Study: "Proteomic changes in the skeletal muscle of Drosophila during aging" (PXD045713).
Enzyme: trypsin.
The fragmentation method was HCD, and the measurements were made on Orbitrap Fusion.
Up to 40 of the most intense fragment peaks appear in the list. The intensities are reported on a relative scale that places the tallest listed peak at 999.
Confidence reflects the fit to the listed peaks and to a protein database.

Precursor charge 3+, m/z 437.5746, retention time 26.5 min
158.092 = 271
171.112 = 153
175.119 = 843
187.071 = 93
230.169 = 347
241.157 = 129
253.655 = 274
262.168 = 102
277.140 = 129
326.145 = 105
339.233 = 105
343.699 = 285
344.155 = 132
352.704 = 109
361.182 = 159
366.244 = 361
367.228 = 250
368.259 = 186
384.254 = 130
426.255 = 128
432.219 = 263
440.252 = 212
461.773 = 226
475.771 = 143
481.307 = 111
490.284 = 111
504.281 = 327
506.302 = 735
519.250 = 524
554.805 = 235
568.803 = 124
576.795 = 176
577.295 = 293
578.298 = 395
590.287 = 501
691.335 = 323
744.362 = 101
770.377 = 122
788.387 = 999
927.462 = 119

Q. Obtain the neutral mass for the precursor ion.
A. Using (m/z − 1.00728) × 3, the mass is 1309.702 Da.

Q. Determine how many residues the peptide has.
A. Residue count: 10.

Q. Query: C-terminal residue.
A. The residue is arginine (R).

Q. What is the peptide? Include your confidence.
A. (tmt)-HRPTASAGER, 99%

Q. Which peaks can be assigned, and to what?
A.
mz,ion
158.092,y1-NH3
175.119,y1
187.071,int(GE)
230.169,cleaved tag
253.655,b2-NH3^2+
262.168,b2^2+
339.233,a1
344.155,y3-NH3
352.704,b4-NH3^2+
361.182,y3
367.228,b1
432.219,y4
440.252,b6^2+
475.771,b7^2+
504.281,b8^2+
506.302,b2-NH3
519.250,y5
568.803,b9^2+
590.287,y6
691.335,y7
770.377,y8-H2O
788.387,y8
927.462,y9-NH3

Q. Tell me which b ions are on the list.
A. b1, b2, b6, b7, b8 and b9.